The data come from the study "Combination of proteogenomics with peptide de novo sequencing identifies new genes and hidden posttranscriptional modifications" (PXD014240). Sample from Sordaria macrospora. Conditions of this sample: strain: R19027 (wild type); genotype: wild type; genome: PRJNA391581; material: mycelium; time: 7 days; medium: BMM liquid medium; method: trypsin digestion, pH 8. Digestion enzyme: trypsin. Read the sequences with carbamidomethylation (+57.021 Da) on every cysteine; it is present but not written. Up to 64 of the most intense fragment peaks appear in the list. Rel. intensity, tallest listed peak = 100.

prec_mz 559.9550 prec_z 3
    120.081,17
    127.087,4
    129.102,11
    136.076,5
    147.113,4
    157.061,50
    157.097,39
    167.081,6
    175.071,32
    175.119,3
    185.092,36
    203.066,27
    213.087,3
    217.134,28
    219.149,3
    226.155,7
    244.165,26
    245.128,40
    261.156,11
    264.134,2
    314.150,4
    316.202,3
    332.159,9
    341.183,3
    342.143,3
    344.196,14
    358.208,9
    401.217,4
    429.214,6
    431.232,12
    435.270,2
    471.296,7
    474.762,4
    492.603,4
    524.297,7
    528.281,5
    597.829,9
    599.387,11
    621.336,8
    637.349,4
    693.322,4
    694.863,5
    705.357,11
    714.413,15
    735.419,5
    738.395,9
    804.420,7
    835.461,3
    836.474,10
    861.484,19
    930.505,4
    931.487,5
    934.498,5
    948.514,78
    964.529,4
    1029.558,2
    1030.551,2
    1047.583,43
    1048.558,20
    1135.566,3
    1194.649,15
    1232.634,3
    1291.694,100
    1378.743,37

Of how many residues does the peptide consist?
Peptide length = 15 residues.

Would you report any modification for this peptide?
None.

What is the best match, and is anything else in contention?
#1 SDPSPFVSFDKLNPK: 0.99

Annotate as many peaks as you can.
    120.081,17 imm F
    127.087,4 n/a
    129.102,11 y1-H2O
    136.076,5 n/a
    147.113,4 y1
    157.061,50 n/a
    157.097,39 int(PS-CO)
    167.081,6 int(PS-H2O)
    175.071,32 a2
    175.119,3 n/a
    185.092,36 int(PS)
    203.066,27 b2
    213.087,3 int(DP)
    217.134,28 int(PF-CO)
    219.149,3 n/a
    226.155,7 y2-H2O
    244.165,26 y2
    245.128,40 int(PF)
    261.156,11 n/a
    264.134,2 n/a
    314.150,4 int(SPF-H2O)
    316.202,3 n/a
    332.159,9 int(SPF)
    341.183,3 y3-NH3
    342.143,3 n/a
    344.196,14 int(PFV)
    358.208,9 y3
    401.217,4 n/a
    429.214,6 int(PSPF)
    431.232,12 n/a
    435.270,2 n/a
    471.296,7 y4
    474.762,4 y8++
    492.603,4 y13+++
    524.297,7 y9++
    528.281,5 int(PSPFV)
    597.829,9 y10++
    599.387,11 y5
    621.336,8 n/a
    637.349,4 y11-H2O++
    693.322,4 int(PFVSFD)
    694.863,5 n/a
    705.357,11 n/a
    714.413,15 y6
    735.419,5 n/a
    738.395,9 y13++
    804.420,7 n/a
    835.461,3 n/a
    836.474,10 n/a
    861.484,19 y7
    930.505,4 y8-H2O
    931.487,5 y8-NH3
    934.498,5 n/a
    948.514,78 y8
    964.529,4 n/a
    1029.558,2 n/a
    1030.551,2 y9-NH3
    1047.583,43 y9
    1048.558,20 n/a
    1135.566,3 n/a
    1194.649,15 y10
    1232.634,3 n/a
    1291.694,100 y11
    1378.743,37 y12